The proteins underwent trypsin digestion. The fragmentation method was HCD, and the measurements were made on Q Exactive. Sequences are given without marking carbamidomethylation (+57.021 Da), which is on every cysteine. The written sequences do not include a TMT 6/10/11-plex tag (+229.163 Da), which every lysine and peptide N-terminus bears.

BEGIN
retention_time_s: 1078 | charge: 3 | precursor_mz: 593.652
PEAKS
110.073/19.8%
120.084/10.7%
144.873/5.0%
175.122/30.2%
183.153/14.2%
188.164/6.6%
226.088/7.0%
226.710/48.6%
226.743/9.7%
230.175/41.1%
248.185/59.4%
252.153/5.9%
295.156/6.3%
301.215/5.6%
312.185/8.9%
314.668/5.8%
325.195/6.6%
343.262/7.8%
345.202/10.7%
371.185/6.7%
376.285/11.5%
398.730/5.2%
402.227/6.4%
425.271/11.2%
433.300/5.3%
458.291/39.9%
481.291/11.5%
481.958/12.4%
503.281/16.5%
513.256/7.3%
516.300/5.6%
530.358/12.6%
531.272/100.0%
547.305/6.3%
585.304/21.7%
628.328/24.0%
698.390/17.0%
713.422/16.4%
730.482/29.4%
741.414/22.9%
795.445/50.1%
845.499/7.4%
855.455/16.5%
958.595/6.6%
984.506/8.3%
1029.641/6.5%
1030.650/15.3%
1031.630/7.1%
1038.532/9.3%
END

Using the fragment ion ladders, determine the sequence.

Converting the precursor at m/z 593.652 (3+) to neutral mass gives 1777.934 Da.

We read the y series from the C-terminus, starting from water plus a proton (19.018):
y1 175.122: +156.104 = R
y2 312.185: +137.063 = H
y3 425.271: +113.086 = L/I
y4 585.304: +160.033 = C(+57.02)
y5 698.390: +113.086 = L/I
y6 795.445: +97.055 = P
y8 1038.532: +243.087 = perhaps D + Q, or E + N, or G + W (order unknown)
Last y ion to MH+: 740.41 = a stretch that the mass alone does not identify

Take a proton (1.007) as the start and read the b series from the N-terminus:
b1 345.202: +344.195 = D with the terminal +229.16
b2 402.227: +57.025 = G
b3 531.272: +129.045 = E
b4 628.328: +97.056 = P
b5 741.414: +113.086 = L/I
b6 855.455: +114.041 = N
b7 984.506: +129.051 = E

Record: peptide DGEPLNEPLCLHR, matched; mass 1777.898 Da, calculated. The ladders do not distinguish L from I.

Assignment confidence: confident, 99%
Peak assignments:
* 175.12 = y1+
* 312.19 = y2+
* 425.27 = y3+
* 585.30 = y4+
* 698.39 = y5+
* 795.45 = y6+
* 1038.53 = y8+
* 345.20 = b1+
* 402.23 = b2+
* 531.27 = b3+
* 628.33 = b4+
* 741.41 = b5+
* 855.46 = b6+
* 984.51 = b7+
* 295.16 = y2-NH3+
* 513.26 = b3-H2O+
* 503.28 = a3+
* 713.42 = a5+
* 325.20 = int. PLN
* 371.19 = int. PLC
* 110.07 = H immonium
* 230.18 = cleaved tag